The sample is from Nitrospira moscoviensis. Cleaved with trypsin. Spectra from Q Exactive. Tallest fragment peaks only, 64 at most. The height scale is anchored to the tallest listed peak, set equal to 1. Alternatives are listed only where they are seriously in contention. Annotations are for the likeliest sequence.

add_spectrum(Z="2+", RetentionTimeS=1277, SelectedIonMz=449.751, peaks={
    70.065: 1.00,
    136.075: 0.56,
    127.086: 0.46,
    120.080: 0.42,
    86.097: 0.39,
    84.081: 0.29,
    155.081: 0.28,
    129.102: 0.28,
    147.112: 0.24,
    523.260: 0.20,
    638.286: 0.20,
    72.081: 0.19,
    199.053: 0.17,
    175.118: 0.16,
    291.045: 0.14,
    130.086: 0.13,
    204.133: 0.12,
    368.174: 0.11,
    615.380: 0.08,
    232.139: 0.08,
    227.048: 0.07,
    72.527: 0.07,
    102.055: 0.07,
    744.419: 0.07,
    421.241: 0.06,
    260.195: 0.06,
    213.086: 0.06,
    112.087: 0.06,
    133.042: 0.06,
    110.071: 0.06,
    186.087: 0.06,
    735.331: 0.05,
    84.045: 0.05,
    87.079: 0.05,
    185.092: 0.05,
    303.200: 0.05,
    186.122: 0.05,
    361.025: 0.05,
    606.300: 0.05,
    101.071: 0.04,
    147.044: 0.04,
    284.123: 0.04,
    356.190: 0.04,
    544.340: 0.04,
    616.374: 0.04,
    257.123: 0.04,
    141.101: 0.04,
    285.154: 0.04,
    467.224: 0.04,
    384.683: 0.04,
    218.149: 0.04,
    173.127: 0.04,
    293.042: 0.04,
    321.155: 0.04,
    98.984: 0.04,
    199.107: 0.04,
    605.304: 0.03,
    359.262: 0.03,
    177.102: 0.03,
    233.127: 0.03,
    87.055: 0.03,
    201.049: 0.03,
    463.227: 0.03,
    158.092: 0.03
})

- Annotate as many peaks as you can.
  m/z 70.065: P immonium
m/z 72.081: V immonium
m/z 84.081: K-NH3 immonium
m/z 86.097: L/I immonium
m/z 87.055: N immonium
m/z 127.086: a2
m/z 129.102: y1-H2O
m/z 130.086: y1-NH3
m/z 147.112: y1
m/z 155.081: b2
m/z 158.092: AN-CO internal
m/z 186.087: AN internal
m/z 257.123: AAN internal
m/z 260.195: y2
m/z 284.123: b3
m/z 285.154: ANV internal
m/z 356.190: AANV internal
m/z 359.262: y3
m/z 421.241: y8++
m/z 544.340: y5
m/z 615.380: y6
m/z 744.419: y7

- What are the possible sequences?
  GPQ(+0.98)AANVLK - 99%

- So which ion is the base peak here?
  The peak at m/z 70.065 is P immonium: the immonium ion of proline.